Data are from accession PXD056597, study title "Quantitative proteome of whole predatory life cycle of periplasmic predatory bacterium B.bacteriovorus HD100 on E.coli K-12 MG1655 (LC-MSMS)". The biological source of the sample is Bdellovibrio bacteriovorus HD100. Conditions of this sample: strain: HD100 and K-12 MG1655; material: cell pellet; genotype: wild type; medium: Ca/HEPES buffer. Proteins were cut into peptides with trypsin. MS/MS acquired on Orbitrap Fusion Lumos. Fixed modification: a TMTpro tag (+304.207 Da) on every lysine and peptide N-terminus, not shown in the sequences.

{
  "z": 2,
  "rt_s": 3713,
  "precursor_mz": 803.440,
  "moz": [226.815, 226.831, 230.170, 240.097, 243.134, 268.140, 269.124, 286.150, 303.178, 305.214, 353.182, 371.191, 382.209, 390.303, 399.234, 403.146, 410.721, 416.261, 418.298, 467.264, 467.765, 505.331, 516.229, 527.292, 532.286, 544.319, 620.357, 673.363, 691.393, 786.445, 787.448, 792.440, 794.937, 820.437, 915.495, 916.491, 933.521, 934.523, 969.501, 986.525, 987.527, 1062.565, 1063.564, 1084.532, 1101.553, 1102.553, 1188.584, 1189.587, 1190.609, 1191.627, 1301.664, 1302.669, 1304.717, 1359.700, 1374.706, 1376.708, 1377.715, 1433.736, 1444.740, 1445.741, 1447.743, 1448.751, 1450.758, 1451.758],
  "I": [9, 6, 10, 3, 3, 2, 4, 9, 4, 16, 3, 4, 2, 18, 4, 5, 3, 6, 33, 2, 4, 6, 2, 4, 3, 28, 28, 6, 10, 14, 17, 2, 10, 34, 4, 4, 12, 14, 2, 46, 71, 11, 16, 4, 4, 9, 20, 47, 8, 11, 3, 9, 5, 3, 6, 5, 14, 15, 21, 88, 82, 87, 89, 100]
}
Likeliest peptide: ISDAEIEQLQR - 99%
Modified residues: only the fixed ones
Calculated mass: 1604.8694 Da
Share of listed intensity explained: 31%
Backbone bonds with an ion: 9 of 10
Protein: Histidine ammonia-lyase (hutH, Q6MJM1)
Protein positions: 66-76
Order not shown by the fragments: Q10-R11
Assigned peaks:
303.178: y2 +QR
416.261: y3 +L
544.319: y4 +Q
673.363: y5 +E
786.445: y6 +I
915.495: y7 +E
986.525: y8 +A
1101.553: y9 +D
1188.584: y10 +S
418.298: b1 +I
505.331: b2 +S
620.357: b3 +D
691.393: b4 +A
820.437: b5 +E
933.521: b6 +I
1062.565: b7 +E
286.150: y2-NH3
399.234: y3-NH3
527.292: y4-NH3
969.501: y8-NH3
1084.532: y9-NH3
390.303: a1
792.440: a5
353.182: int(IEQ-H2O)
371.191: int(IEQ)
403.146: int(SDAE)
305.214: cleaved tag
916.491: y7 M+1
934.523: b6 M+1